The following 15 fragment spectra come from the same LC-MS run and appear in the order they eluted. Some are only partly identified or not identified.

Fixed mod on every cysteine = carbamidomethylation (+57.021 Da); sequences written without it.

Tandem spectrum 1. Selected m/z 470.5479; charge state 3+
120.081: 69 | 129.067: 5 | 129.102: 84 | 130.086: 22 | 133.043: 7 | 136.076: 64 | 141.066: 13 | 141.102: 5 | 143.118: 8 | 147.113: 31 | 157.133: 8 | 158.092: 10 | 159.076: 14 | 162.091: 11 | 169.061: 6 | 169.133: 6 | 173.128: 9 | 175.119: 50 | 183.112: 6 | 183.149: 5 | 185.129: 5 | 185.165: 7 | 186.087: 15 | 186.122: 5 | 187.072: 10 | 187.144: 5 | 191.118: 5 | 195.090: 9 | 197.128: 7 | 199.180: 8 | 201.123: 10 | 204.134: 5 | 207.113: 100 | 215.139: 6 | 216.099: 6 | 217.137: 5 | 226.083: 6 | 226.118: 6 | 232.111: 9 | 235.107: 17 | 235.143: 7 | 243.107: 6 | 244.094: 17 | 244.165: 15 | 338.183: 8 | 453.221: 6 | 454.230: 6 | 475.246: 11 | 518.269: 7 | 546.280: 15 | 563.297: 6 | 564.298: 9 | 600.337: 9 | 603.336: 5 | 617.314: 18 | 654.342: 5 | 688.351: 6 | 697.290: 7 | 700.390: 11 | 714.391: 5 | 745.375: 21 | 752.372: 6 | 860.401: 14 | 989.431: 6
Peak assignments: 175.12 = y1 +R, 338.18 = y2 +Y, 475.25 = y3 +H, 546.28 = y4 +A, 617.31 = y5 +A, 688.35 = y6 +A, 745.38 = y7 +G, 860.40 = y8 +D, 989.43 = y9 +E, 235.11 = b2 +SF, 158.09 = y1-17, 207.11 = a2, 129.07 = GA internal, 186.09 = AN internal, 216.10 = NE-28 internal, 226.08 = NE-18 internal, 244.09 = NE internal, 120.08 = Imm-F, 136.08 = Imm-Y
Sequence: SFANEDGAAAHYR with an M+1 precursor (very high)
Monoisotopic mass: 1407.6167 Da | Cleavages seen: 10 of 12 | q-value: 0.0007 | Organism: Gallus gallus

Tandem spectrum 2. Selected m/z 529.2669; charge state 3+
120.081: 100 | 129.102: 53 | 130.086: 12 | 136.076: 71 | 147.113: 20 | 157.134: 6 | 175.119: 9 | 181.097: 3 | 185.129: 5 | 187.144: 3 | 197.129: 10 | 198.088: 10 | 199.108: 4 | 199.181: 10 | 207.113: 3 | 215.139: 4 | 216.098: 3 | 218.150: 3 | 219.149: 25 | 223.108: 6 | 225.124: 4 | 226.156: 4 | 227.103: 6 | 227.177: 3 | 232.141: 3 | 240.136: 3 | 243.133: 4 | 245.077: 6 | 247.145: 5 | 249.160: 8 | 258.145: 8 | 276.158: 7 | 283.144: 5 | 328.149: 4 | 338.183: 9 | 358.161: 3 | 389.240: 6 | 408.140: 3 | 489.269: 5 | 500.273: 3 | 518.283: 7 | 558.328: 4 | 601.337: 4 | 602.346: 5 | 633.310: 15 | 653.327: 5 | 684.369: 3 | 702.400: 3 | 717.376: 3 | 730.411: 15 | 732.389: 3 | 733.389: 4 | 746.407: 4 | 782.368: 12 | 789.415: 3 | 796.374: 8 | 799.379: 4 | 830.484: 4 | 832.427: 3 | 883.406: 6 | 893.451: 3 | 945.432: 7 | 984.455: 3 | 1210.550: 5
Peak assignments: 147.11 = y1 +K, 276.16 = y2 +E, 389.24 = y3 +L, 518.28 = y4 +E, 633.31 = y5 +D, 796.37 = y6 +Y, 883.41 = y7 +S, 984.46 = y8 +T, 1210.55 = y10 +PE, 247.15 = b2 +FV, 601.34 = b5 +KPE, 789.42 = b7 +TS, 129.10 = y1-18, 130.09 = y1-17, 258.15 = y2-18, 500.27 = y4-18, 684.37 = b6-18, 219.15 = a2, 199.11 = PE-28 internal, 215.14 = EL-28 internal, 225.12 = EL-18 internal, 226.16 = KP internal, 227.10 = PE internal, 243.13 = EL internal, 245.08 = DE internal, 328.15 = PET internal, 358.16 = DEL internal, 408.14 = YDE internal, 120.08 = Imm-F, 136.08 = Imm-Y
Sequence: FVKPETSYDELEK with an M+1 precursor (very high)
Monoisotopic mass: 1583.7719 Da | Cleavages seen: 10 of 12 | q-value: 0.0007

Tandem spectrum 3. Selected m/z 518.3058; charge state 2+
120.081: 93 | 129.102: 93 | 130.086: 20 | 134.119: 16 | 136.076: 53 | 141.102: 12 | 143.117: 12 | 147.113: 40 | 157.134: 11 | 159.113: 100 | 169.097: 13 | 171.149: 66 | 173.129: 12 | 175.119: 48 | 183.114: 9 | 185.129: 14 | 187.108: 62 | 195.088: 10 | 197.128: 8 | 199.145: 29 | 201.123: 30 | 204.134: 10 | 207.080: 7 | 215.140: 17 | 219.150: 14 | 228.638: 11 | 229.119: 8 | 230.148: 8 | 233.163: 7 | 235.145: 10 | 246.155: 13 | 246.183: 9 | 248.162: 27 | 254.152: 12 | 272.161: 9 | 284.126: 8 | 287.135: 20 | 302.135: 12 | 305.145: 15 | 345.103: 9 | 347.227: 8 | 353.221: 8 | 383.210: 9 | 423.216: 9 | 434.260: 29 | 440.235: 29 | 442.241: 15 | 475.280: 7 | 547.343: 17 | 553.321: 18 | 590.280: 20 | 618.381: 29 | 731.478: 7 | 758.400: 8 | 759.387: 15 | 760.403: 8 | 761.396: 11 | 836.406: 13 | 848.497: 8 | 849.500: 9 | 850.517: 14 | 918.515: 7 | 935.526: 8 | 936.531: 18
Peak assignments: 147.11 = y1 +K, 248.16 = y2 +T, 347.23 = y3 +V, 434.26 = y4 +S, 547.34 = y5 +I, 618.38 = y6 +A, 187.11 = b2 +VS, 302.14 = b3 +D, 129.10 = y1-18, 130.09 = y1-17, 230.15 = y2-18, 169.10 = b2-18, 284.13 = b3-18, 159.11 = a2, 254.15 = AIS-18 internal, 272.16 = AIS internal
Sequence: VSDIAISVTK with an M+3 precursor (very high)
Monoisotopic mass: 1031.5863 Da | Cleavages seen: 8 of 9 | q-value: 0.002

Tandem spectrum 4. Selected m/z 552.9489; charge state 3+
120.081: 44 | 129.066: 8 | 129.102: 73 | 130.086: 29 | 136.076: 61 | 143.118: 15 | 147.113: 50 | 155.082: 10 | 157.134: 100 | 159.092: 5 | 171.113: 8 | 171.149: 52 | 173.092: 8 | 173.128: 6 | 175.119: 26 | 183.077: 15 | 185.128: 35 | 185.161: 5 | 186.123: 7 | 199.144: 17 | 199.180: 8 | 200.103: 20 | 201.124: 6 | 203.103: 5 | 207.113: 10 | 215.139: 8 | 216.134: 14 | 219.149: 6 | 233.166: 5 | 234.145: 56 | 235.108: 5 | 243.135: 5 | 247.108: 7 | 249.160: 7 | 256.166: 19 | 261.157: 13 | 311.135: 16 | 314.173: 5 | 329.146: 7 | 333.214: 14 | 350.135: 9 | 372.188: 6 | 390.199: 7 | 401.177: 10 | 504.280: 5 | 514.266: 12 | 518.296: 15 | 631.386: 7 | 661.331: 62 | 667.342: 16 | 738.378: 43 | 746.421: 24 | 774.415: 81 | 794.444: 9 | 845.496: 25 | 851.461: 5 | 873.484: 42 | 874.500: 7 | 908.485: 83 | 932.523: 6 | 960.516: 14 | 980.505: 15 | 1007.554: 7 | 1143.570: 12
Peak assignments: 147.11 = y1 +K, 261.16 = y2 +N, 390.20 = y3 +E, 518.30 = y4 +K, 631.39 = y5 +I, 794.44 = y6 +Y, 980.51 = y8 +AD, 1143.57 = y9 +Y, 185.13 = b2 +AL, 314.17 = b3 +E, 129.10 = y1-18, 130.09 = y1-17, 372.19 = y3-18, 157.13 = a2, 311.14 = EAQ-18 internal, 329.15 = EAQ internal, 350.14 = YAD internal, 136.08 = Imm-Y
Sequence: ALEAQYADYIKENK with an M+1 precursor (very high)
Monoisotopic mass: 1654.8203 Da | Cleavages seen: 10 of 13 | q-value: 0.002

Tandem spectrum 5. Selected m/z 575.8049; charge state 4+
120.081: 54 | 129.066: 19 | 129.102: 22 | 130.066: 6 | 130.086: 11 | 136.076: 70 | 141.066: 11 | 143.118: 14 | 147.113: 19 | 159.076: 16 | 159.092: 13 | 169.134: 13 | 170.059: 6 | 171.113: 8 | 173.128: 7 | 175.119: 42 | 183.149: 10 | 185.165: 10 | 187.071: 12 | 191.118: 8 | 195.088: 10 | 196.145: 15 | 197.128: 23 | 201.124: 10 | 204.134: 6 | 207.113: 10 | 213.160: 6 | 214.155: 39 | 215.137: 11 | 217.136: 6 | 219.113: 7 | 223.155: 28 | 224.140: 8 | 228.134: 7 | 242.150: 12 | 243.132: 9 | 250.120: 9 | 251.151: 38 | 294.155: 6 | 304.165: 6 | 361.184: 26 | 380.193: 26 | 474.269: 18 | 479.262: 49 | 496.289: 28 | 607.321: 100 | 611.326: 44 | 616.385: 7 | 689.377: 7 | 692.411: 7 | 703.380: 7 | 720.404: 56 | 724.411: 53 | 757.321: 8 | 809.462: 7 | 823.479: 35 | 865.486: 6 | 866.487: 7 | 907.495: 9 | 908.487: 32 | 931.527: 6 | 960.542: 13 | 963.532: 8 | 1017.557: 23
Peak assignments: 175.12 = y1 +R, 304.17 = y2 +E, 361.18 = y3 +G, 474.27 = y4 +L, 611.33 = y5 +H, 724.41 = y6 +I, 823.48 = y7 +V, 960.54 = y8 +H, 1017.56 = y9 +G, 251.15 = b2 +HI, 380.19 = b3 +E, 479.26 = b4 +V, 607.32 = b5 +Q, 720.40 = b6 +I, 703.38 = b6-17, 223.16 = a2, 692.41 = a6, 143.12 = VA-28 internal, 159.08 = AD-28 internal, 171.11 = VA internal, 185.17 = IV-28 internal, 187.07 = AD internal, 195.09 = GH internal, 213.16 = IV internal, 214.16 = QI-28 internal, 228.13 = VQ internal, 242.15 = QI internal, 243.13 = IE internal, 294.16 = GHV internal, 136.08 = Imm-Y
Sequence: HIEVQIVADNYGHVIHLGER with an M+1 precursor (very high)
Monoisotopic mass: 2298.1869 Da | Cleavages seen: 14 of 19 | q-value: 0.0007

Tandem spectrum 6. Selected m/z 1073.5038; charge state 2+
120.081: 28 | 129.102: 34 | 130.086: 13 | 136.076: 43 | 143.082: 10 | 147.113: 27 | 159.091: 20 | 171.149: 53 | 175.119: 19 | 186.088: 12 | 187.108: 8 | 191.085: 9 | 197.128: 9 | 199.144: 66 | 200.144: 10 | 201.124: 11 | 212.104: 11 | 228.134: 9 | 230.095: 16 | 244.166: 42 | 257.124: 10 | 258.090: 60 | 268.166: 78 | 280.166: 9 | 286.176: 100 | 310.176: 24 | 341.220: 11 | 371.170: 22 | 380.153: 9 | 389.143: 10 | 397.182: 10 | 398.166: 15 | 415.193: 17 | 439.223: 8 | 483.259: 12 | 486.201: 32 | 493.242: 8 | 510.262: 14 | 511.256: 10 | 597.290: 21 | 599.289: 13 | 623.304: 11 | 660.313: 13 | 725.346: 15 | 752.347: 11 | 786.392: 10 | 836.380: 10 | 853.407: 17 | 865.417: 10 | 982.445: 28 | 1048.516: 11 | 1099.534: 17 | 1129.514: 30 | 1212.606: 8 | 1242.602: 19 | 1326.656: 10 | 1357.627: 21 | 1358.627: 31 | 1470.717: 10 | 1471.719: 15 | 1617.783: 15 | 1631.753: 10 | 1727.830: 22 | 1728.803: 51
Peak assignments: 147.11 = y1 +K, 310.18 = y2 +Y, 439.22 = y3 +E, 510.26 = y4 +A, 597.29 = y5 +S, 725.35 = y6 +Q, 853.41 = y7 +Q, 982.45 = y8 +E, 1129.51 = y9 +F, 1242.60 = y10 +L, 1357.63 = y11 +D, 1470.72 = y12 +I, 199.14 = b2 +VV, 286.18 = b3 +S, 129.10 = y1-18, 130.09 = y1-17, 836.38 = y7-17, 268.17 = b3-18, 171.15 = a2, 187.11 = VS internal, 230.10 = PC-28 internal, 257.12 = QQ internal, 258.09 = PC internal, 415.19 = QQSA internal, 486.20 = PCID internal, 599.29 = PCIDL internal, 120.08 = Imm-F, 136.08 = Imm-Y, 1358.63 = y11 13C, 1471.72 = y12 13C
Sequence: VVSMPCIDLFEQQSAEYK with an M+2 precursor (very high)
Monoisotopic mass: 2142.9966 Da | Cleavages seen: 14 of 17 | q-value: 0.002

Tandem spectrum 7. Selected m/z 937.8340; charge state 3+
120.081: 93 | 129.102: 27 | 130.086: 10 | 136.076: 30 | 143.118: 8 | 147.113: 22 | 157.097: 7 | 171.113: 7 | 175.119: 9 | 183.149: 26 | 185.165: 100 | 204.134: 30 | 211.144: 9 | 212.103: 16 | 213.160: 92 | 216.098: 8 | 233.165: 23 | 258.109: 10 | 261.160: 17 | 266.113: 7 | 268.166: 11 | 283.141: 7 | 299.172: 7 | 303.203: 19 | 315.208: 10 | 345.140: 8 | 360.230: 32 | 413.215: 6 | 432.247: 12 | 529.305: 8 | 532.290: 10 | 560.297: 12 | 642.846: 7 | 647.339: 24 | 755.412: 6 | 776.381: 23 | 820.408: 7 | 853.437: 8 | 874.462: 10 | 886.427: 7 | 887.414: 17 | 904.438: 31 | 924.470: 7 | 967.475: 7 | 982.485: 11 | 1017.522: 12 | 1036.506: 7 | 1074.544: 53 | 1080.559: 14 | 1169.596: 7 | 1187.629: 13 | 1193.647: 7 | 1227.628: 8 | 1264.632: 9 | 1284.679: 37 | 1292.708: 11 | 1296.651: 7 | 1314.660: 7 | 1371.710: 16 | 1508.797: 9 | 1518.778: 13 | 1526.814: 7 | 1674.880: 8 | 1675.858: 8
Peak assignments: 147.11 = y1 +K, 204.13 = y2 +G, 303.20 = y3 +V, 432.25 = y4 +E, 560.30 = y5 +Q, 647.34 = y6 +S, 776.38 = y7 +E, 904.44 = y8 +Q, 1017.52 = y9 +I, 1074.54 = y10 +G, 1187.63 = y11 +I, 1284.68 = y12 +P, 642.85 = y12^2, 1371.71 = y13 +S, 1518.78 = y14 +F, 1674.88 = y16 +GV, 1169.60 = y22^2, 213.16 = b2 +VL, 360.23 = b3 +F, 1193.65 = b11, 1292.71 = b12 +V, 1526.81 = b14 +FS, 129.10 = y1-18, 130.09 = y1-17, 886.43 = y8-18, 887.41 = y8-17, 755.41 = b7-17, 1508.80 = b14-18, 185.17 = a2, 143.12 = IG-28 internal, 157.10 = GV internal, 171.11 = IG internal, 183.15 = PI-28 internal, 211.14 = PI internal, 216.10 = SQ internal, 233.17 = LF-28 internal, 258.11 = QE internal, 261.16 = LF internal, 268.17 = PIG internal, 299.17 = NAI internal, 345.14 = QES internal, 413.22 = LNNA internal, 120.08 = Imm-F
Sequence: VLFLNNAINHGVFSPIGIQESQEVGK with an M+1 precursor (very high)
Monoisotopic mass: 2809.4763 Da | Cleavages seen: 19 of 25 | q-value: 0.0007

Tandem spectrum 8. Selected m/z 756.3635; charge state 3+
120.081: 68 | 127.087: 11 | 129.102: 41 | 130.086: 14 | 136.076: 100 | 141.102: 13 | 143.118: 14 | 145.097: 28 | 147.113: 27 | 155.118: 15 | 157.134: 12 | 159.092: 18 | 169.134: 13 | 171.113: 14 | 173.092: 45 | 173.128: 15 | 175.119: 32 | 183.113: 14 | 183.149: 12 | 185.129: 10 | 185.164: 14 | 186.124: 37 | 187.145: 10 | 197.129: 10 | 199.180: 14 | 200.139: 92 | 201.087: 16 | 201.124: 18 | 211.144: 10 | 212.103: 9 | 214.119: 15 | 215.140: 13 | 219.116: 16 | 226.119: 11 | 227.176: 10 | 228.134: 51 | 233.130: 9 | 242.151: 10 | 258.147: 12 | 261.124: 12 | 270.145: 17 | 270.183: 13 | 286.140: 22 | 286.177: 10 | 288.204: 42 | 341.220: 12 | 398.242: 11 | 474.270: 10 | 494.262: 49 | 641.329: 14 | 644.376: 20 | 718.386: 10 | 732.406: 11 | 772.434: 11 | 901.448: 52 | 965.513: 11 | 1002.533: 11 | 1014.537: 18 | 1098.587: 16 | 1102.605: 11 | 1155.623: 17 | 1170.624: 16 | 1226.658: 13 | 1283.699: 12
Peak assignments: 147.11 = y1 +K, 214.12 = b2 +NV, 129.10 = y1-18, 130.09 = y1-17, 200.14 = y2-18, 201.12 = y2-17, 258.15 = y3-17, 186.12 = a2, 120.08 = Imm-F
Sequence: NVLDCFTHTGAFALNAAMGGAK with an M+1 precursor (very low) / GIDAKHWNSYCTTTHTFVK with an M+1 precursor (very low)

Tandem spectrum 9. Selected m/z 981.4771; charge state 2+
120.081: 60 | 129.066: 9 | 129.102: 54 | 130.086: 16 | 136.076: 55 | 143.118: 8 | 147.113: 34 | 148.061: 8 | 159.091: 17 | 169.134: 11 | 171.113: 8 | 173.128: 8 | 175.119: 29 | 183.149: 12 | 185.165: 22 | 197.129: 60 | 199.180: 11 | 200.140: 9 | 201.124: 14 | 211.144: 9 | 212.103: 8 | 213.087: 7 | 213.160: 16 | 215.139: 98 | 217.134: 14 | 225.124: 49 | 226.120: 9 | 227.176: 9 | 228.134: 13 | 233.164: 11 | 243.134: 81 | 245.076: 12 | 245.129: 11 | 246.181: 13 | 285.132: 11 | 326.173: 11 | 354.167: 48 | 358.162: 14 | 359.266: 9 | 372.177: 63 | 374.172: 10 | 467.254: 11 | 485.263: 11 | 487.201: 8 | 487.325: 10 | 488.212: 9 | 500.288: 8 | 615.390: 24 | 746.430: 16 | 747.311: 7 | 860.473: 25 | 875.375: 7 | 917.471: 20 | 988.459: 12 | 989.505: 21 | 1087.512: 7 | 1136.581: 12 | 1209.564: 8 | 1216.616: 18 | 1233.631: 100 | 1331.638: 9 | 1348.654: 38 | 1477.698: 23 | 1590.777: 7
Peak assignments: none made
Sequence: unknown

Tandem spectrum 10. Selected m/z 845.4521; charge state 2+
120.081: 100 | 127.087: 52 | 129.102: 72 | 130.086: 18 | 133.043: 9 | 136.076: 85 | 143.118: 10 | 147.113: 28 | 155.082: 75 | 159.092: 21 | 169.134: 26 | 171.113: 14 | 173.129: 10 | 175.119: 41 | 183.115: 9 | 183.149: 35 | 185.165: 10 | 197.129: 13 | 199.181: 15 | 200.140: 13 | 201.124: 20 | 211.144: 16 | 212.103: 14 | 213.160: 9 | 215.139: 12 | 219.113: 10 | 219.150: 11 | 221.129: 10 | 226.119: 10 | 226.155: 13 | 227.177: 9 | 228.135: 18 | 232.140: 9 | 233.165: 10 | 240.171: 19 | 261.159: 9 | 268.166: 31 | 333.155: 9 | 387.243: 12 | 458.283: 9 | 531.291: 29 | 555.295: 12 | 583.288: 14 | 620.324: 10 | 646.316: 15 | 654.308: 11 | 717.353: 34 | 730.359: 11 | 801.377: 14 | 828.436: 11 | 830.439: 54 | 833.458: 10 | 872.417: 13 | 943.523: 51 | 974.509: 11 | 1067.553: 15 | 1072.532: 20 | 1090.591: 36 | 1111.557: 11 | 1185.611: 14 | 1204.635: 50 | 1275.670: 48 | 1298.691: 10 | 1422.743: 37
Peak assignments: none made
Sequence: no reliable match

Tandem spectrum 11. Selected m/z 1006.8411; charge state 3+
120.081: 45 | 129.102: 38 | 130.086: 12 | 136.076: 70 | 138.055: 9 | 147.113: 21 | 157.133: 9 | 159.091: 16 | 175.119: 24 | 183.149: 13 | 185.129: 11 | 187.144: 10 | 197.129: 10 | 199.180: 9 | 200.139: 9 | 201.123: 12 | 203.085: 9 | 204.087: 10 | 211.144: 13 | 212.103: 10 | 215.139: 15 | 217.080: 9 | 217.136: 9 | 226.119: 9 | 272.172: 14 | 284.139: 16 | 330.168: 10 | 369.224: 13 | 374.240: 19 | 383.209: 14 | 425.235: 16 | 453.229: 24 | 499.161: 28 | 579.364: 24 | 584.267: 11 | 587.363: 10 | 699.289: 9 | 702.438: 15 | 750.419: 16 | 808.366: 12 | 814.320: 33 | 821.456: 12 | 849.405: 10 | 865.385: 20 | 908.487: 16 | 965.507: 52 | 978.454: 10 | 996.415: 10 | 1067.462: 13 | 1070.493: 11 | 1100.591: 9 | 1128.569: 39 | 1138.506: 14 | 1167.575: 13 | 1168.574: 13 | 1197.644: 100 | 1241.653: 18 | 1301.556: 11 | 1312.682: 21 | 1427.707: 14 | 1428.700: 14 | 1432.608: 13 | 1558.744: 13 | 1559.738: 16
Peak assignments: 147.11 = y1 +K, 374.24 = y3 +NI, 750.42 = y6 +YNV, 821.46 = y7 +A, 908.49 = y8 +S, 965.51 = y9 +G, 1128.57 = y10 +Y, 1241.65 = y11 +L, 1312.68 = y12 +A, 215.14 = b2 +LT, 849.41 = b7, 978.45 = b8 +E, 129.10 = y1-18, 130.09 = y1-17, 197.13 = b2-18, 187.14 = a2, 330.17 = LSE internal, 136.08 = Imm-Y
Sequence: LTNKDYNEN[Deamidated]GLSELLALYGSAYNVNIK with an M+1 precursor (high)
Monoisotopic mass: 3016.5029 Da | Cleavages seen: 12 of 26

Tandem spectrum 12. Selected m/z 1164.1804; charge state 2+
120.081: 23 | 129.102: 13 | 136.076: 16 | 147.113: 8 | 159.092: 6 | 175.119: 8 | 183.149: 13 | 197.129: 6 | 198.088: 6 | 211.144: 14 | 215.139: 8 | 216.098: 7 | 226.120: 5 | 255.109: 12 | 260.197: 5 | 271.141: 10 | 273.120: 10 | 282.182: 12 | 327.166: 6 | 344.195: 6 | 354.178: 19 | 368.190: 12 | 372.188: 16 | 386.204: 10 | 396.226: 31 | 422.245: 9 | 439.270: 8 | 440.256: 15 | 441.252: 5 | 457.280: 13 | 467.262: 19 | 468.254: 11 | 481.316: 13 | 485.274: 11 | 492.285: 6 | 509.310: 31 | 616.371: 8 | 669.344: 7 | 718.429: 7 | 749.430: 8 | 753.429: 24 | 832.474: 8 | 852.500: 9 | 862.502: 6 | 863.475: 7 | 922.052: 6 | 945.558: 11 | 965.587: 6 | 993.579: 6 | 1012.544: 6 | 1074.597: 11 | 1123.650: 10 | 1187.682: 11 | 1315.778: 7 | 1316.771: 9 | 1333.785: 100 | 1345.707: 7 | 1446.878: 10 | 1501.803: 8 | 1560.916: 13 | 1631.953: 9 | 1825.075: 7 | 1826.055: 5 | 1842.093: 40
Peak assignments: 147.11 = y1 +K, 260.20 = y2 +L, 616.37 = y5 +NIE, 753.43 = y6 +H, 852.50 = y7 +V, 965.59 = y8 +L, 1123.65 = y10 +GT, 1333.79 = y12 +PL, 1446.88 = y13 +I, 1560.92 = y14 +N, 1631.95 = y15 +A, 1842.09 = y17 +PL, 271.14 = b3 +VGN, 372.19 = b4 +T, 485.27 = b5 +L, 993.58 = b10, 1315.78 = y12-18, 1316.77 = y12-17, 1825.08 = y17-17, 354.18 = b4-18, 467.26 = b5-18, 468.25 = b5-17, 749.43 = b8-17, 863.48 = b9-17, 129.10 = a2, 344.20 = a4, 457.28 = a5, 183.15 = LP-28 internal, 197.13 = TL-18 internal, 198.09 = NT-18 internal, 211.14 = LP internal, 215.14 = TL internal, 216.10 = NT internal, 255.11 = GNT-18 internal, 273.12 = GNT internal, 282.18 = PLA internal, 386.20 = GNTL internal, 396.23 = PLAN internal, 509.31 = PLANI internal
Sequence: VGNTLPLANIPLGTLVHNIELK with an M+1 precursor (very high)
Monoisotopic mass: 2325.3420 Da | Cleavages seen: 14 of 21 | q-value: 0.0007

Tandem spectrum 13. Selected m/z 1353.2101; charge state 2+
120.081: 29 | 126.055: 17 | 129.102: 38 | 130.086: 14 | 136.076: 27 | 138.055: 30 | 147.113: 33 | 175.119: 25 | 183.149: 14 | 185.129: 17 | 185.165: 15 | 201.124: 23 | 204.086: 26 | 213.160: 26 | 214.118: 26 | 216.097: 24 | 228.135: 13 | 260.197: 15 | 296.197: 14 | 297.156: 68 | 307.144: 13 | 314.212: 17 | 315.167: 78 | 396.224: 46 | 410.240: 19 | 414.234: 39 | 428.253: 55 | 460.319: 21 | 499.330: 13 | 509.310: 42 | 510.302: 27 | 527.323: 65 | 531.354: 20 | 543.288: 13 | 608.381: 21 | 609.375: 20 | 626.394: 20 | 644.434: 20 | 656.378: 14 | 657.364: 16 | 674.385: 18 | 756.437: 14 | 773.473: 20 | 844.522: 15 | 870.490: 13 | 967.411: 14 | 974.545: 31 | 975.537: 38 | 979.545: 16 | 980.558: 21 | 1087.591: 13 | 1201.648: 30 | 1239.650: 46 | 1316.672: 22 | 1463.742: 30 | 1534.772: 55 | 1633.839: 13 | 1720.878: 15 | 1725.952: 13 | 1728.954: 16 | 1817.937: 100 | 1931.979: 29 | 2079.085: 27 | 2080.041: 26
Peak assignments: 147.11 = y1 +K, 260.20 = y2 +L, 460.32 = y4 +SL, 531.35 = y5 +A, 644.43 = y6 +L, 773.47 = y7 +E, 844.52 = y8 +A, 1087.59 = y10 +NE, 1201.65 = y11 +N, 1316.67 = y12 +D, 1463.74 = y13 +F, 1534.77 = y14 +A, 1633.84 = y15 +V, 1720.88 = y16 +S, 1817.94 = y17 +P, 214.12 = b2 +VN, 315.17 = b3 +T, 414.23 = b4 +V, 527.32 = b5 +L, 626.39 = b6 +V, 1931.98 = b18, 129.10 = y1-18, 130.09 = y1-17, 297.16 = b3-18, 396.22 = b4-18, 509.31 = b5-18, 510.30 = b5-17, 608.38 = b6-18, 756.44 = b7-17, 185.13 = LA internal, 185.17 = VL-28 internal, 201.12 = TV internal, 213.16 = VL internal, 216.10 = NT internal, 428.25 = NTVL internal, 120.08 = Imm-F
Sequence: VNTVLVFNPSVAFDNNEAELASLLK with an M+1 precursor (high) / VNTVLVFN[Deamidated]PSVAFDNNEAELASLLK (very low)
Monoisotopic mass: 2703.4119 Da | Cleavages seen: 20 of 24 | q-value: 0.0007

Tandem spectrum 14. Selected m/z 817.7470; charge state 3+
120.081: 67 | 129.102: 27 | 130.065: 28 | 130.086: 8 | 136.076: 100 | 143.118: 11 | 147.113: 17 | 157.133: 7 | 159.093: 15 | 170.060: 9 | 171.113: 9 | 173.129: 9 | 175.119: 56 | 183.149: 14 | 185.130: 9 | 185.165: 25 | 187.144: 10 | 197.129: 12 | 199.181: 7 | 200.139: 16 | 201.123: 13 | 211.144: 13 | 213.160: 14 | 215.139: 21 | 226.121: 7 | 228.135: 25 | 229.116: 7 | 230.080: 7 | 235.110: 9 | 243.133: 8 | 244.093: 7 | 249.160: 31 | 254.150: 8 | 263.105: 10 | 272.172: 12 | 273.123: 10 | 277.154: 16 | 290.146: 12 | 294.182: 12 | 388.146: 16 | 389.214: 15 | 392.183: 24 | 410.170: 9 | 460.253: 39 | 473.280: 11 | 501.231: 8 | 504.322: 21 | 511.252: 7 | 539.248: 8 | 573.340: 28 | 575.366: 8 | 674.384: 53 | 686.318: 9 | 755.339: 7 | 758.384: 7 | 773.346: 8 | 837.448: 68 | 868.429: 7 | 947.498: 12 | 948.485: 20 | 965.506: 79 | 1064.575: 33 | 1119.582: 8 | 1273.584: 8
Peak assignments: 175.12 = y1 +R, 290.15 = y2 +D, 389.21 = y3 +V, 460.25 = y4 +A, 573.34 = y5 +L, 674.38 = y6 +T, 837.45 = y7 +Y, 965.51 = y8 +Q, 1064.58 = y9 +V, 277.15 = b2 +YL, 392.18 = b3 +D, 539.25 = b4 +F, 686.32 = b5 +F, 773.35 = b6 +S, 1273.58 = b11, 273.12 = y2-17, 947.50 = y8-18, 948.49 = y8-17, 755.34 = b6-18, 868.43 = b7-18, 249.16 = a2, 511.25 = a4, 143.12 = IG-28 internal, 157.13 = LA-28 internal, 171.11 = IG internal, 173.13 = SI-28 internal, 185.13 = LA internal, 185.17 = LV-28 internal, 187.14 = TL-28 internal, 197.13 = TL-18 internal, 200.14 = VQ-28 internal, 201.12 = SI internal, 213.16 = LV internal, 215.14 = TL internal, 228.14 = VQ internal, 230.08 = ND internal, 235.11 = FS internal, 263.11 = DF internal, 388.15 = GTND internal, 410.17 = DFF internal, 120.08 = Imm-F, 136.08 = Imm-Y
Sequence: YLDFFSIGTNDLVQYTLAVDR with an M+1 precursor (very high)
Monoisotopic mass: 2449.2165 Da | Cleavages seen: 15 of 20 | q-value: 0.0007

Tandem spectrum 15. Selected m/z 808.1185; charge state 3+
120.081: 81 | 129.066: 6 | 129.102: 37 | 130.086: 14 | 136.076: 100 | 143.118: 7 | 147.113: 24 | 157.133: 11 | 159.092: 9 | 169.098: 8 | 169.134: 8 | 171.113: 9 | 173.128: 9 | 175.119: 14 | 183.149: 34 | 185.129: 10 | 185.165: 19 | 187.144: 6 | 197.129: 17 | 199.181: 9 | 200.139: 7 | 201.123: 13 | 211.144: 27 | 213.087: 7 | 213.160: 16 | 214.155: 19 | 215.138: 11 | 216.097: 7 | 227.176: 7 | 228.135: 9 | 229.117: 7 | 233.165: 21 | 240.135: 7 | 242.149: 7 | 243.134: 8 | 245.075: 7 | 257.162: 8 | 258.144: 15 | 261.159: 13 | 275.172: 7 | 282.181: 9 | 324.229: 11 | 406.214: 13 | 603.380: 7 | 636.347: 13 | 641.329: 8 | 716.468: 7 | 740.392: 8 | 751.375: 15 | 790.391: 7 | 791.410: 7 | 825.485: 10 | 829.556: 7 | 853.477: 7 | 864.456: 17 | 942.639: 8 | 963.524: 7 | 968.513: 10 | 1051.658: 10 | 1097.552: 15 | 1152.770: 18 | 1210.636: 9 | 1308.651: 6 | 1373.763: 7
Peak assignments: 147.11 = y1 +K, 603.38 = y5, 716.47 = y6 +L, 829.56 = y7 +L, 942.64 = y8 +L, 1152.77 = y10 +PL, 261.16 = b2 +FL, 129.10 = y1-18, 130.09 = y1-17, 258.14 = y2-18, 233.17 = a2, 120.08 = Imm-F, 136.08 = Imm-Y
Sequence: FLETVEGSQNYPLLLLTLLEK with an M+2 precursor (high)
Monoisotopic mass: 2419.3250 Da | Cleavages seen: 7 of 20 | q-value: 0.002 | Organism: Gallus gallus

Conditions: Protease: trypsin. Precursors were fragmented using HCD; instrument: Q Exactive HF.